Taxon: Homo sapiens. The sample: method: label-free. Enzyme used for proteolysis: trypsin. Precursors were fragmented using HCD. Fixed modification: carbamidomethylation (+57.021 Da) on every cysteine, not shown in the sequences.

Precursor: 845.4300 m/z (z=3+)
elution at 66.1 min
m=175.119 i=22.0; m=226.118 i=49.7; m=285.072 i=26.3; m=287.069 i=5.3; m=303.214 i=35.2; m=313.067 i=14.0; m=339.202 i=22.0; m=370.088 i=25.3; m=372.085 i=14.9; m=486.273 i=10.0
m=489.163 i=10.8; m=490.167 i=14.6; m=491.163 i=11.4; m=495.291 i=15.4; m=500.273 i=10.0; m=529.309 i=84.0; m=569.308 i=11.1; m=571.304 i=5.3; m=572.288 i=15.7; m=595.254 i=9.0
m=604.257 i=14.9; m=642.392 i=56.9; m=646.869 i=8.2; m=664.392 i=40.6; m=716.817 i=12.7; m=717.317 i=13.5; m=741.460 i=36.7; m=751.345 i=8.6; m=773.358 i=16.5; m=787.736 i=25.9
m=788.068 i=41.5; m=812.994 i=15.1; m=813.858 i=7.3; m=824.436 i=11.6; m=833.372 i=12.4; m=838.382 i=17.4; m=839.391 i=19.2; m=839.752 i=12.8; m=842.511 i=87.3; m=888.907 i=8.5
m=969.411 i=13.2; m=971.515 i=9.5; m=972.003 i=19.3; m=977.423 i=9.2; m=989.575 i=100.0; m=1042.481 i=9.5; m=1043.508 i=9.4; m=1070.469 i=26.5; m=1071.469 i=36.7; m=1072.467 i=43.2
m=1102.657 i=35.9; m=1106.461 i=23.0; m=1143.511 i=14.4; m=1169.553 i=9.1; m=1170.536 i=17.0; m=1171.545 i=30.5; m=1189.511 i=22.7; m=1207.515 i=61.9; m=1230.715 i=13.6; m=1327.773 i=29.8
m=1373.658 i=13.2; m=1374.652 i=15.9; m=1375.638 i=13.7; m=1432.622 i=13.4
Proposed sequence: KIEEAM[+15.9949]DGSETPQLFTVLPEKR (very strong, 99%)
Modified residues: oxidation on M6 | Chemical formula: C110H180N28O38S | Protein match: Splicing factor 3B subunit 2 (SF3B2, Q13435) | Position in protein: 770-791 | Precursor neutral mass: 2533.268 Da | Stretches of unproven order: K1-E4, M6-D7, G8-S9, P19-E20
Peak labels:
mz,ion
989.58,y_8+
842.51,y_7+
529.31,y_4+
1207.52,b_11+
642.39,y_5+
226.12,internal PQ
664.39,y_11++
741.46,y_6+
1102.66,y_9+
303.21,y_2+
1327.77,y_11+
1106.46,b_10+
1189.51,b_11-H2O+
175.12,y_1+
339.20,internal PQL
838.38,b_15-NH3++
773.36,b_14++
495.29,y_8++
604.26,b_11++
1143.51,b_11-CH4SO+
1230.72,y_10+
717.32,b_13++ isotope
1432.62,b_13+
839.75,precursor-NH3+++
716.82,b_13++
833.37,b_7+
486.27,internal PQLF
500.27,b_4+
1043.51,b_19-NH3++
977.42,b_9+
595.25,b_11-H2O++
888.91,b_16-NH3++
571.30,b_5+